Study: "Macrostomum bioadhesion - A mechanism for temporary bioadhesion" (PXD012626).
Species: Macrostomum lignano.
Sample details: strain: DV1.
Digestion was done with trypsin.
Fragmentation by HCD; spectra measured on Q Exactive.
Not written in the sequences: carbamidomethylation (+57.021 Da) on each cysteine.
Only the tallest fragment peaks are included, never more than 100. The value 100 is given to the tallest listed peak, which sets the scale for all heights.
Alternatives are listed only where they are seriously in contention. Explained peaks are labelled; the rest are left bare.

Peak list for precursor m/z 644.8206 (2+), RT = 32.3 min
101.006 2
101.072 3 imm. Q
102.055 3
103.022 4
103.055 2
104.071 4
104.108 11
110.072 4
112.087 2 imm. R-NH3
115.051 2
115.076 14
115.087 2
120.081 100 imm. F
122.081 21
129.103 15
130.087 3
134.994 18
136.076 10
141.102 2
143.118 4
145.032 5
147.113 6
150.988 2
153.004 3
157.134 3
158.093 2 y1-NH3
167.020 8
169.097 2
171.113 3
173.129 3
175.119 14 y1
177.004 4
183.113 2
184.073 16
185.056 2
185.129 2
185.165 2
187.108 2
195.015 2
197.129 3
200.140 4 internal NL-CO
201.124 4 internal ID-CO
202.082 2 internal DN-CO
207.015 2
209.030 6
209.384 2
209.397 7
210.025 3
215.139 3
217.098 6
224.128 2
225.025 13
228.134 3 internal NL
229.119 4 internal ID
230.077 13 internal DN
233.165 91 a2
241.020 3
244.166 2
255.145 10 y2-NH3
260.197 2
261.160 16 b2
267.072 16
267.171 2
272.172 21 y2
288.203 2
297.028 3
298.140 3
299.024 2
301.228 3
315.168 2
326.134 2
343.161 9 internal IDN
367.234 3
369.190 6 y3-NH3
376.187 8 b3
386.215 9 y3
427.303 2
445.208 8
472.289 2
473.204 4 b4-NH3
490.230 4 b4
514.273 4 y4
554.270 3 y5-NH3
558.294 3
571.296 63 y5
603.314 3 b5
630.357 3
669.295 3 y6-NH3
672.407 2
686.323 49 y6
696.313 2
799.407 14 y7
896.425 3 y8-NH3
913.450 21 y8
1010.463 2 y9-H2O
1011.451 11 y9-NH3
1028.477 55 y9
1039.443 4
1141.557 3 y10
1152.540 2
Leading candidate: FIDNLDGQNPR - confident, 99%
Modifications: none; Chemical formula: C55H85N17O19; Theoretical neutral mass: 1287.6208 Da; Mass error: +4.6 ppm; Matched intensity: 65%; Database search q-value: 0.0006; Neutral mass: 1287.627 Da